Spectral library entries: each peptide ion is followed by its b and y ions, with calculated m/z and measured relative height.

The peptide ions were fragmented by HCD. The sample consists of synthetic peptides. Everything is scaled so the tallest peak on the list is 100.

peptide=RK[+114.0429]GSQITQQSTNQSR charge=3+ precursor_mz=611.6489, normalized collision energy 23
BEGIN PEAKS
262.151 12 y2+;
390.210 7 y3+;
392.725 24 b6++;
410.699 9 y7++;
443.249 71 b7++;
474.728 16 y8++;
504.252 15 y4+;
507.278 54 b8++;
525.252 21 y9++;
571.307 90 b9++;
605.300 34 y5+;
614.823 32 b10++;
665.347 9 b11++;
671.358 18 b5+;
692.332 100 y6+;
722.369 10 b12++;
784.442 44 b6+;
786.398 15 b13++;
820.391 83 y7+;
885.490 23 b7+;
948.449 44 y8+;
1013.549 13 b8+;
1049.497 21 y9+
END PEAKS

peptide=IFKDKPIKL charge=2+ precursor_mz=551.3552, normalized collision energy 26
BEGIN PEAKS
132.102 3 y1+;
260.197 23 y2+;
261.160 27 b2+;
389.255 5 b3+;
421.279 46 y7++;
470.334 13 y4+;
485.808 100 b8++;
494.813 85 y8++;
504.282 13 b4+;
598.429 15 y5+;
632.377 9 b5+;
713.456 28 y6+;
729.429 6 b6+;
841.551 73 y7+;
842.513 49 b7+;
970.608 3 b8+;
988.619 19 y8+
END PEAKS

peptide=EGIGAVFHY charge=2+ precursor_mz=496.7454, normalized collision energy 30
BEGIN PEAKS
182.081 2 y1+;
187.071 31 b2+;
283.142 6 y4++;
300.155 13 b3+;
319.140 70 y2+;
347.171 1 y6++;
357.177 1 b4+;
403.713 4 y7++;
466.208 40 y3+;
565.277 42 y4+;
636.314 23 y5+;
693.336 100 y6+;
806.420 6 y7+;
863.441 4 y8+
END PEAKS

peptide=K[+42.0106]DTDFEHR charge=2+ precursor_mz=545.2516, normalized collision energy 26
BEGIN PEAKS
175.119 22 y1+;
286.140 62 b2+;
312.178 41 y2+;
387.187 17 b3+;
402.685 16 y6++;
441.220 21 y3+;
460.199 4 y7++;
502.214 20 b4+;
588.289 41 y4+;
649.283 5 b5+;
703.316 32 y5+;
778.325 6 b6+;
804.363 100 y6+;
915.384 11 b7+;
919.390 52 y7+
END PEAKS

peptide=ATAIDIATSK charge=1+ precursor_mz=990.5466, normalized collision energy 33
BEGIN PEAKS
147.113 11 y1+;
173.092 15 b2+;
234.145 26 y2+;
244.129 19 b3+;
335.193 54 y3+;
357.213 24 b4+;
406.230 79 y4+;
472.240 100 b5+;
519.314 51 y5+;
585.324 26 b6+;
634.341 40 y6+;
656.361 11 b7+;
747.425 9 y7+;
757.409 4 b8+;
818.462 8 y8+
END PEAKS

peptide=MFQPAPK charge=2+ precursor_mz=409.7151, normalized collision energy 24
BEGIN PEAKS
147.113 5 y1+;
244.166 57 y2+;
279.116 27 b2+;
315.203 10 y3+;
344.195 5 y6++;
407.175 14 b3+;
412.255 91 y4+;
540.314 37 y5+;
687.382 100 y6+
END PEAKS

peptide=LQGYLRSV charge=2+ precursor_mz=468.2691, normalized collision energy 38
BEGIN PEAKS
118.086 2 y1+;
205.118 3 y2+;
242.150 10 b2+;
299.171 2 b3+;
361.219 16 y3+;
474.303 18 y4+;
637.367 10 y5+;
694.388 100 y6+;
822.447 17 y7+
END PEAKS

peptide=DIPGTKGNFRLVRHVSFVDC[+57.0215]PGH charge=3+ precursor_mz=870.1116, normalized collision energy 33
BEGIN PEAKS
156.077 100 y1+;
213.098 14 y2+;
229.118 6 b2+;
310.151 36 y3+;
470.182 16 y4+;
585.209 3 y5+;
727.915 3 b13++;
889.495 1 b16++;
918.377 2 y8+;
999.000 5 y17++;
1012.563 8 b18++;
1063.047 2 y18++;
1070.077 25 b19++;
1113.571 21 y19++;
1142.082 5 y20++;
1150.092 4 b20++;
1190.608 23 y21++;
1227.129 8 b22++
END PEAKS

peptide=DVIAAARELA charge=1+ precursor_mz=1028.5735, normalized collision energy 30
BEGIN PEAKS
215.103 10 b2+;
328.187 24 b3+;
399.224 34 b4+;
470.261 22 b5+;
488.283 5 y4+;
541.298 12 b6+;
559.320 6 y5+;
630.357 4 y6+;
697.399 25 b7+;
701.394 4 y7+;
814.478 6 y8+;
826.442 23 b8+;
913.547 100 y9+;
939.526 12 b9+
END PEAKS